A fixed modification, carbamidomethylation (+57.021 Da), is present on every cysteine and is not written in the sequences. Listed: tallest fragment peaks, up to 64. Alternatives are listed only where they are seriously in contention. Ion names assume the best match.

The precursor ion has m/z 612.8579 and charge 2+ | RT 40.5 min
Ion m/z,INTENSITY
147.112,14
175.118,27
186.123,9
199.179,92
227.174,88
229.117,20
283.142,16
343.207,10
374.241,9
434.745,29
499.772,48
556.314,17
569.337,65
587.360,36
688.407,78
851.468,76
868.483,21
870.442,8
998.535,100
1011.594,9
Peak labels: 147.11 y1 | 199.18 a2 | 227.17 b2 | 374.24 b3 | 499.77 y8 2+ | 556.31 y9 2+ | 587.36 y5 | 688.41 y6 | 851.47 y7 | 998.54 y8
Call: ILFYTGINRK
Conf.: secure
Molecular formula: C58H93N15O14
Error: -1.1 ppm
Matched intensity: 72%
Bonds covered: 6 of 9
Precursor neutral mass: 1223.701 Da
Order not fixed by the main ion series: G6-R9

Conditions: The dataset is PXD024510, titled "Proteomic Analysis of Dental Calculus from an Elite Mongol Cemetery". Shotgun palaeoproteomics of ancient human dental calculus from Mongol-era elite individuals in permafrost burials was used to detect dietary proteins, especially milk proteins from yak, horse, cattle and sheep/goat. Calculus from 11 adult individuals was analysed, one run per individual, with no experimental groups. Recorded for this sample: organism: Homo sapiens; material: dental calculus (archaeological); extract: SP3 protein extraction, trypsin digest. The protease used was trypsin.